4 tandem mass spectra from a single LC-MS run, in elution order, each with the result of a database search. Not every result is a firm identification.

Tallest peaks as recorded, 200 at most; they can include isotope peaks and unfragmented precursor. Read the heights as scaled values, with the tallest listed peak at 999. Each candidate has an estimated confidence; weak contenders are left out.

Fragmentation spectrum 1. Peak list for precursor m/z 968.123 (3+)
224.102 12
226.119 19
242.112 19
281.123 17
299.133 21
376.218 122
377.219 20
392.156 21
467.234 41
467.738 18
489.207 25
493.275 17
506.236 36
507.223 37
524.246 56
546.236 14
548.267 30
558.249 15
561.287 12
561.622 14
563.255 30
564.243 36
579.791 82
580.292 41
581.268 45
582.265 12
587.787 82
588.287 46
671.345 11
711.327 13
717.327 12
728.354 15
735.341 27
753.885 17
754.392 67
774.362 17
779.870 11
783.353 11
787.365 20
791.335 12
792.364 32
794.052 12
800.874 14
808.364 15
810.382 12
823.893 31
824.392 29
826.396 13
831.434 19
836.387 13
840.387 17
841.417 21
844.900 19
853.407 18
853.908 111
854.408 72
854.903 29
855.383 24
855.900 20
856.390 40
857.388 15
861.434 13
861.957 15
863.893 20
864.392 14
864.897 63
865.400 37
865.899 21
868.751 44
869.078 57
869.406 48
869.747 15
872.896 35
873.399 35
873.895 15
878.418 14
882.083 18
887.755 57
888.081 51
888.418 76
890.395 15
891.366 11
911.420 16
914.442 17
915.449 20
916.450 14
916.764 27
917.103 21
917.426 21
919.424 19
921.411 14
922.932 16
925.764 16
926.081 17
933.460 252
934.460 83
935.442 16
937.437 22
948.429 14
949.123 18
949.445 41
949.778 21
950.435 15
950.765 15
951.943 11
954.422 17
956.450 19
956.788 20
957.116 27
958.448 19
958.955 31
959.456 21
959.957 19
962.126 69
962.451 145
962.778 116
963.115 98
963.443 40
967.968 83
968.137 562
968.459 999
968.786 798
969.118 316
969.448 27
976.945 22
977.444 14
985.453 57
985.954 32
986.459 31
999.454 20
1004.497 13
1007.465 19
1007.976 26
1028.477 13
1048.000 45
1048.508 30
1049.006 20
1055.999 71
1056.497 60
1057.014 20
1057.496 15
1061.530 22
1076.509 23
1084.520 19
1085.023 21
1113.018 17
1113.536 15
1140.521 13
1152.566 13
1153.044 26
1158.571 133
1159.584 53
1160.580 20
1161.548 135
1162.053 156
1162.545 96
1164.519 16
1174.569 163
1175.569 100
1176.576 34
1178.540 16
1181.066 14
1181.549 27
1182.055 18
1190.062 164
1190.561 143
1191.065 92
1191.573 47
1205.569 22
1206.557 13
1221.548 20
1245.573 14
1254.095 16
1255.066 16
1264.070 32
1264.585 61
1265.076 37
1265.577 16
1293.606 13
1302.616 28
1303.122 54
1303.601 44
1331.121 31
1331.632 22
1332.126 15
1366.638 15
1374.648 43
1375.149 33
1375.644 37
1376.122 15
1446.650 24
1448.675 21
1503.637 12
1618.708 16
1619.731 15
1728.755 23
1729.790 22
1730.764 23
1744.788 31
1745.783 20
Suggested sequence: GPSGPQGPGGPP[Oxidation]GPKGNSGEP[Oxidation]GAP[Oxidation]GSKGDTGAK - 0.50; or GPSGPQGPGGPPGP[Oxidation]KGNSGEP[Oxidation]GAP[Oxidation]GSKGDTGAK - 0.15
Peak assignments (top candidate): 224.102 b3-H2O, 226.119 internal PQ, 242.112 b3, 281.123 b4-H2O, 299.133 b4, 376.218 y4, 377.219 y4 M+1, 467.234 y10^2, 467.738 y10^2 M+1, 493.275 internal PP[Oxidation]GPK, 506.236 b6-H2O, 507.223 b6-NH3, 524.246 b6, 548.267 y6, 558.249 internal P[Oxidation]GSKGD, 563.255 b7-H2O, 564.243 b7-NH3, 581.268 b7, 587.787 y13^2, 588.287 y13^2 M+1, 717.327 b9-H2O, 728.354 b17^2, 735.341 b9, 774.362 b10-H2O, 792.364 b10, 800.874 y18-H2O^2, 856.390 b20-NH3^2, 864.897 b20^2, 865.400 b20^2 M+1, 865.899 b20^2 M+2, 887.755 y30^3, 888.081 y30^3 M+1, 888.418 y30^3 M+2, 915.449 y10-H2O, 916.450 y10-H2O M+1, 916.764 y31^3, 917.103 y31^3 M+1, 921.411 b21^2, 933.460 y10, 934.460 y10 M+1, 962.126 precursor-H2O^3, 962.451 precursor-NH3^3, 962.778 precursor-NH3^3 M+1, 963.115 precursor-NH3^3 M+2, 963.443 precursor-NH3^3 M+3, 976.945 b23-NH3^2, 977.444 b23-NH3^2 M+1, 985.453 b23^2, 985.954 b23^2 M+1, 986.459 b23^2 M+2, 1004.497 y11, 1007.465 y22^2, 1007.976 y22^2 M+1, 1055.999 y23^2, 1056.497 y23^2 M+1, 1061.530 y12, 1084.520 y24^2, 1085.023 y24^2 M+1, 1113.018 y25^2, 1153.044 y26-NH3^2, 1161.548 y26^2, 1162.053 y26^2 M+1, 1162.545 y26^2 M+2, 1174.569 y13, 1175.569 y13 M+1, 1176.576 y13 M+2, 1181.066 y27-H2O^2, 1181.549 y27-NH3^2, 1182.055 y27-NH3^2 M+1, 1190.062 y27^2, 1190.561 y27^2 M+1, 1191.065 y27^2 M+2, 1191.573 y27^2 M+3, 1206.557 b28^2, 1245.573 y28-NH3^2, 1254.095 y28^2, 1255.066 b29-H2O^2, 1264.070 b29^2, 1293.606 y29-H2O^2, 1302.616 y29^2, 1303.122 y29^2 M+1, 1303.601 y14, 1331.121 y30^2, 1331.632 y30^2 M+1, 1332.126 y30^2 M+2, 1374.648 y31^2, 1375.149 y31^2 M+1, 1375.644 y31^2 M+2, 1618.708 y18, 1729.790 y19-NH3

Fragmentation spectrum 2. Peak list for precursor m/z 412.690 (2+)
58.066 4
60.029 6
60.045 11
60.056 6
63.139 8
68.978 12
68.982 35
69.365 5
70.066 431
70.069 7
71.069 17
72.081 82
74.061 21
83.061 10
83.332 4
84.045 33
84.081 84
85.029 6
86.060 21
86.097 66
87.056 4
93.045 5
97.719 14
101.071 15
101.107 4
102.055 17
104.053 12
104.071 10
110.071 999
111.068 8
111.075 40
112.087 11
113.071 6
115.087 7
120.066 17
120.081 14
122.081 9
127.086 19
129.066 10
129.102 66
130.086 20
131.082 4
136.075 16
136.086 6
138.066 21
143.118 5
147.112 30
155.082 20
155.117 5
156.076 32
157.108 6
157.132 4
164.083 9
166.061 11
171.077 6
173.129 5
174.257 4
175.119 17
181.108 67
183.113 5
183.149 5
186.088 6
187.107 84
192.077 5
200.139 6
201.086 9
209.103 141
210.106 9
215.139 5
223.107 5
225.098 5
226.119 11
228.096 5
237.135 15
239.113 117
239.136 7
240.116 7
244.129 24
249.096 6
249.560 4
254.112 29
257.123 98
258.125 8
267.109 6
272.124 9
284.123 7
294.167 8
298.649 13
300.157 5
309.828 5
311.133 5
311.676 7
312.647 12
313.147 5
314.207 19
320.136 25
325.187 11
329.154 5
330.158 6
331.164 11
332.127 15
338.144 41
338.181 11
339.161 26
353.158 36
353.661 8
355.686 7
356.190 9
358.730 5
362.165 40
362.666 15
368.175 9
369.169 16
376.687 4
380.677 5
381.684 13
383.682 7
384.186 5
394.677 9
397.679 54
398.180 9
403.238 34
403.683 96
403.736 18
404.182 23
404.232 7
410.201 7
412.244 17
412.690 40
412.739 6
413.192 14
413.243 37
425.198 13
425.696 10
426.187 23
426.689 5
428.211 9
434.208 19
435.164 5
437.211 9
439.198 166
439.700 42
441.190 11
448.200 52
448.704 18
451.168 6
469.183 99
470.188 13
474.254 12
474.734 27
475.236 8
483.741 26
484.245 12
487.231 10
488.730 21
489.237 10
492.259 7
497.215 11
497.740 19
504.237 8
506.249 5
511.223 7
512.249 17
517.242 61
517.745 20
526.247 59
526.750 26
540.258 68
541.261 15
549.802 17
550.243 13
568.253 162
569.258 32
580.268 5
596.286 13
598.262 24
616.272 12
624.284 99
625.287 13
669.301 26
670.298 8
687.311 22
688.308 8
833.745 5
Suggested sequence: HAEMVHT - 0.98
Peak assignments: 72.081 Imm-V, 74.061 Imm-T, 84.045 Imm-E-H2O, 102.055 y1-H2O, 104.053 Imm-M, 110.071 Imm-H, 111.075 Imm-H M+1, 120.066 y1, 181.108 a2, 201.086 internal AE, 209.103 b2, 210.106 b2 M+1, 237.135 internal VH, 239.113 y2-H2O, 240.116 y2-H2O M+1, 257.123 y2, 258.125 y2 M+1, 320.136 b3-H2O, 332.127 internal AEM, 338.144 b3, 338.181 y3-H2O, 353.158 b6^2, 353.661 b6^2 M+1, 356.190 y3, 368.175 internal MVH, 403.683 precursor-H2O^2, 404.182 precursor-H2O^2 M+1, 412.690 precursor^2, 413.192 precursor^2 M+1, 441.190 a4, 451.168 b4-H2O, 469.183 b4, 470.188 b4 M+1, 487.231 y4, 497.215 internal EMVH, 540.258 a5, 541.261 a5 M+1, 550.243 b5-H2O, 568.253 b5, 569.258 b5 M+1, 598.262 y5-H2O, 616.272 y5, 669.301 y6-H2O, 687.311 y6

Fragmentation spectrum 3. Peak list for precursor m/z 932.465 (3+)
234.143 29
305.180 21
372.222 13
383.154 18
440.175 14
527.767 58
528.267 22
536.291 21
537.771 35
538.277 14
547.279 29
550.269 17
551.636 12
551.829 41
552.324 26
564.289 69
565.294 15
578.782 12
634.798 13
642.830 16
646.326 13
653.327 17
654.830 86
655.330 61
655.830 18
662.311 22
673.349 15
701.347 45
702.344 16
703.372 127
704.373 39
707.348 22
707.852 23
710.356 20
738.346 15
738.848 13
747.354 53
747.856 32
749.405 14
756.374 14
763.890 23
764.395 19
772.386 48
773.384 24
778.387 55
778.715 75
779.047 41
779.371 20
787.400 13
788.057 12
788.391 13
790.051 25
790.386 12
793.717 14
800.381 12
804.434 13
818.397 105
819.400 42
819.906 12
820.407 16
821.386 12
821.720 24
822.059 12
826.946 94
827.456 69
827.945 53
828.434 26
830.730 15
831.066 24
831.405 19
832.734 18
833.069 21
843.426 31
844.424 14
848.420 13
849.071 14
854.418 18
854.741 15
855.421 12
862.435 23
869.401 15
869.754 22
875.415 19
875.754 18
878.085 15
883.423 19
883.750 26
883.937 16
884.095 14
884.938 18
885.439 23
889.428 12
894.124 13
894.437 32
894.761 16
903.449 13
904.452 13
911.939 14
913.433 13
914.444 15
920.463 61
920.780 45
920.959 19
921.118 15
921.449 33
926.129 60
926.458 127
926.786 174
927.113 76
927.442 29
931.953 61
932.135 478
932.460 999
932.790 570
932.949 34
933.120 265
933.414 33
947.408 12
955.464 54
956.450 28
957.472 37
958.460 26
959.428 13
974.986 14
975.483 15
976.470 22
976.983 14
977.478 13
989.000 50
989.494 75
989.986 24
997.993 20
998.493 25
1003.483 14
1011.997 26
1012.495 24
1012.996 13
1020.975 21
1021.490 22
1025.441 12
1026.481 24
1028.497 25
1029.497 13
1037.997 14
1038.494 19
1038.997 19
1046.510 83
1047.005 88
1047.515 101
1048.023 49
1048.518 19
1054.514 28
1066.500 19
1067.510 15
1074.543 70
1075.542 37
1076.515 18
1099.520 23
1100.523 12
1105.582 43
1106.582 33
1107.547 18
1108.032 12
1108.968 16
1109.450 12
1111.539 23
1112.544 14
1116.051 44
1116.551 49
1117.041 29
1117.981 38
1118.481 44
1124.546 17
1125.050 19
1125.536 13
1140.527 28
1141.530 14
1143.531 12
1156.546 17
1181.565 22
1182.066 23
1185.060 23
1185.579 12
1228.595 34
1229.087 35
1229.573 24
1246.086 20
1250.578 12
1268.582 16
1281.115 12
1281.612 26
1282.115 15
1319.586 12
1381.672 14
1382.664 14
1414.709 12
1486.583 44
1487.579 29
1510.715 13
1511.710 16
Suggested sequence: LGQGAHHAAGQAGKELQNAHN[Deamidated]GVNQASK isolated at M+1 - 0.90
Peak assignments: 234.143 y2, 305.180 y3, 536.291 a6, 547.279 y5, 550.269 b12^2, 564.289 b6, 565.294 b6 M+1, 578.782 b13^2, 634.798 y12^2, 642.830 b14^2, 673.349 a7, 701.347 b7, 702.344 b7 M+1, 703.372 y7, 704.373 y7 M+1, 707.348 b15^2, 707.852 b15^2 M+1, 747.354 y14-NH3^2, 747.856 y14-NH3^2 M+1, 763.890 b16^2, 764.395 b16^2 M+1, 772.386 b8, 773.384 b8 M+1, 800.381 y8-H2O, 818.397 y8, 819.400 y8 M+1, 820.407 y8 M+2, 832.734 y25^3, 833.069 y25^3 M+1, 843.426 b9, 844.424 b9 M+1, 848.420 y16^2, 875.415 y17-NH3^2, 883.423 b10-NH3, 883.937 y17^2, 884.938 b18^2, 885.439 b18^2 M+1, 911.939 b19-NH3^2, 920.463 b19^2, 920.959 b19^2 M+1, 926.129 precursor-H2O^3, 926.458 precursor-NH3^3, 926.786 precursor-NH3^3 M+1, 927.113 precursor-NH3^3 M+2, 927.442 precursor-NH3^3 M+3, 955.464 y9, 976.470 y19^2, 989.000 b20^2, 989.494 b20^2 M+1, 1003.483 y20-NH3^2, 1011.997 y20^2, 1012.495 y20^2 M+1, 1012.996 y20^2 M+2, 1026.481 y10, 1028.497 b11, 1029.497 b11 M+1, 1037.997 b21-NH3^2, 1038.494 y21-H2O^2, 1038.997 y21-H2O^2 M+1, 1046.510 b21^2, 1047.005 b21^2 M+1, 1047.515 b21^2 M+2, 1048.023 b21^2 M+3, 1066.500 b22-NH3^2, 1099.520 b12, 1100.523 b12 M+1, 1107.547 y22-NH3^2, 1116.051 y22^2, 1116.551 y22^2 M+1, 1124.546 b23^2, 1125.050 b23^2 M+1, 1140.527 y11, 1141.530 y11 M+1, 1156.546 b13, 1181.565 b24^2, 1182.066 b24^2 M+1, 1250.578 y12-H2O, 1268.582 y12, 1281.115 b26^2, 1281.612 b26^2 M+1, 1282.115 b26^2 M+2, 1381.672 y13, 1382.664 y13 M+1, 1510.715 y14, 1511.710 y14 M+1

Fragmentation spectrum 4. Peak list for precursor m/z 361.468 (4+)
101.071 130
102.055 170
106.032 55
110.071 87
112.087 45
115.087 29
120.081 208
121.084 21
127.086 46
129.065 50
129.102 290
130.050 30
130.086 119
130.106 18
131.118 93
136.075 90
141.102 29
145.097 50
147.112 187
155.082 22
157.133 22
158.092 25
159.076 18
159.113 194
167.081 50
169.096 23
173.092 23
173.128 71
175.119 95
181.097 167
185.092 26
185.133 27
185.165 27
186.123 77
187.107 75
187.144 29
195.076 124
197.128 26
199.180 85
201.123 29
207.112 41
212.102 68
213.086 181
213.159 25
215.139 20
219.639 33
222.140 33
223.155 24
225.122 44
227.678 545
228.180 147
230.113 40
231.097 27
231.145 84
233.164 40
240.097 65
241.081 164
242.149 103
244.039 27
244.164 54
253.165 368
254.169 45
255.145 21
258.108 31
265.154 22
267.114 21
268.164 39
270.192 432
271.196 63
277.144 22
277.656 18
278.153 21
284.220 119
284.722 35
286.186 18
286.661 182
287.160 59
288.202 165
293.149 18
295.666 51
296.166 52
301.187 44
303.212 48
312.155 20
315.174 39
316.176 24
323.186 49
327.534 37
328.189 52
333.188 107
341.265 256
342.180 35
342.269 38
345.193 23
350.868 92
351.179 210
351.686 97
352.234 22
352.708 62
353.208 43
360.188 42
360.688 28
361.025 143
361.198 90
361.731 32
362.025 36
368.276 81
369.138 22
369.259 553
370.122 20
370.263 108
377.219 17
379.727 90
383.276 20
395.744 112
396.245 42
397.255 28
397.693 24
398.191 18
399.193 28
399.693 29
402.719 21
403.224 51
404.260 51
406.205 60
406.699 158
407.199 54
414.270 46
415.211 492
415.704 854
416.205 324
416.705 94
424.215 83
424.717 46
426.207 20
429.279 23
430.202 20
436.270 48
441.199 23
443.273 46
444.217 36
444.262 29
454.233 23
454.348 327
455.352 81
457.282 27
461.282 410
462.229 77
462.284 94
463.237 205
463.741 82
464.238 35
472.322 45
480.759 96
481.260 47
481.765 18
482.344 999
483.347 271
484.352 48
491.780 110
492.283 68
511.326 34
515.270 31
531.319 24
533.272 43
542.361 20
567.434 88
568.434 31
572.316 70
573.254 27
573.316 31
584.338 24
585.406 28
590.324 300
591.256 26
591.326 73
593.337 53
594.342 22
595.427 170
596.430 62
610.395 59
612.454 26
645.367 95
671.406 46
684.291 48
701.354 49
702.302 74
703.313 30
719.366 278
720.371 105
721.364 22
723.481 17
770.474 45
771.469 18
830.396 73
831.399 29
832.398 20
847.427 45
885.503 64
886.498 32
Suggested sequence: LRVLLQEEGTRK isolated at M+1 - 0.99
Peak assignments: 101.071 Imm-Q, 102.055 Imm-E, 112.087 Imm-R-NH3, 127.086 b2-NH3^2, 129.102 y1-H2O, 130.086 y1-NH3, 130.106 y1-H2O M+1, 147.112 y1, 159.076 internal GT, 185.133 b3^2, 185.165 internal VL-CO, 213.159 internal VL, 222.140 y4-H2O^2, 230.113 internal QE-CO, 231.145 y4^2, 233.164 b4-NH3^2, 240.097 internal QE-H2O, 242.149 internal LQ, 253.165 b2-NH3, 254.169 b2-NH3 M+1, 258.108 internal QE, 270.192 b2, 271.196 b2 M+1, 286.186 y2-NH3, 286.661 y5-H2O^2, 287.160 y5-H2O^2 M+1, 295.666 y5^2, 296.166 y5^2 M+1, 303.212 y2, 341.265 a3, 342.269 a3 M+1, 351.179 y6-H2O^2, 352.234 b3-NH3, 369.259 b3, 370.263 b3 M+1, 404.260 y3, 415.211 y7-H2O^2, 415.704 y7-NH3^2, 416.205 y7-NH3^2 M+1, 416.705 y7-NH3^2 M+2, 424.215 y7^2, 424.717 y7^2 M+1, 443.273 y4-H2O, 444.217 internal EGTR, 454.348 a4, 455.352 a4 M+1, 461.282 y4, 462.284 y4 M+1, 480.759 y8^2, 481.260 y8^2 M+1, 481.765 y8^2 M+2, 482.344 b4, 483.347 b4 M+1, 484.352 b4 M+2, 567.434 a5, 568.434 a5 M+1, 572.316 y5-H2O, 573.316 y5-H2O M+1, 590.324 y5, 591.326 y5 M+1, 595.427 b5, 596.430 b5 M+1, 701.354 y6-H2O, 719.366 y6, 720.371 y6 M+1, 723.481 b6, 830.396 y7-NH3, 831.399 y7-NH3 M+1, 832.398 y7-NH3 M+2, 847.427 y7

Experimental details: Organism: Homo sapiens. The sample: material: healthy skin; clinical group: healthy volunteer. Enzyme: trypsin. Instrument: Q Exactive, HCD.